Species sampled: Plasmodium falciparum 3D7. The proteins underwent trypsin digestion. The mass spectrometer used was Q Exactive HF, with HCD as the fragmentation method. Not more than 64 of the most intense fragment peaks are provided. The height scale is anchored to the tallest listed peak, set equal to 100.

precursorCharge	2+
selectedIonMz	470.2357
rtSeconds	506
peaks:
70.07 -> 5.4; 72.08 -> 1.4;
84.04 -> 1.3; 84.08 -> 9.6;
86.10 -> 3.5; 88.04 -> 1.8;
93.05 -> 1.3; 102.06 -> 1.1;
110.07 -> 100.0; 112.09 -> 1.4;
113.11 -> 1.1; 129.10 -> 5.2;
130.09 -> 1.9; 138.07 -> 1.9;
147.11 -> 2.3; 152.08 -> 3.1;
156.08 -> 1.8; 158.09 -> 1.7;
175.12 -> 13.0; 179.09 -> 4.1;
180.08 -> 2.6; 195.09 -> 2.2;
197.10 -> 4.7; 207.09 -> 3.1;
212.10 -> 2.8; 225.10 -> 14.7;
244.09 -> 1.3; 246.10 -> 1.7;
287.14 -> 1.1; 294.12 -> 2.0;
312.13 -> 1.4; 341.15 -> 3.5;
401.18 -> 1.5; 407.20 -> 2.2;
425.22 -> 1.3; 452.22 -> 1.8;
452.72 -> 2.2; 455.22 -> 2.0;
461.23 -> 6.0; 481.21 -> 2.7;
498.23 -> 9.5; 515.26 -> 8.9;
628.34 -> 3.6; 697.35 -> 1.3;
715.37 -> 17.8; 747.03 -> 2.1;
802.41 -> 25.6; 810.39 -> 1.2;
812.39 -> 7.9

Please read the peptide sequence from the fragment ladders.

The neutral mass is 938.457 Da for the 2+ precursor at m/z 470.2357.

y ladder from the C-terminus, baseline water + proton = 19.018:
y1 175.12: +156.10 = R
y? 515.26: +340.14 = residues left unassigned
y? 628.34: +113.08 = L/I
y? 715.37: +87.03 = S
y? 802.41: +87.04 = S
From the final y ion to the full peptide (MH+): 137.05 = H

b series read N-terminus first; origin at a proton (1.007):
b2 225.10: +224.09 = tentatively H + S, order unknown
b3 312.13: +87.03 = S
b4 425.22: +113.09 = L/I

Sequence with mass gaps: HSSL<340.14>R. Read L as L or I.

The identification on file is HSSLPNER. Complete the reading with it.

PNE weighs 340.138, for the gap of 340.14.
Calculated mass 938.457 Da; observed 938.457 Da.

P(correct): 0.99
Peaks accounted for:
y_1 +R	175.12
y_4 +PNE	515.26
y_5 +L	628.34
y_6 +S	715.37
y_7 +S	802.41
b_2 +HS	225.10
b_3 +S	312.13
b_4 +L	425.22
y_1-NH3	158.09
y_2-NH3	287.14
y_3-NH3	401.18
y_4-NH3	498.23
b_2-H2O	207.09
b_3-H2O	294.12
b_4-H2O	407.20
a_2	197.10
parent-H2O²⁺	461.23
internal-PN	212.10
internal-NE	244.09
internal-PNE	341.15
immonium P	70.07
immonium E-H2O	84.04
immonium L/I	86.10
immonium E	102.06
immonium H	110.07
immonium R-NH3	112.09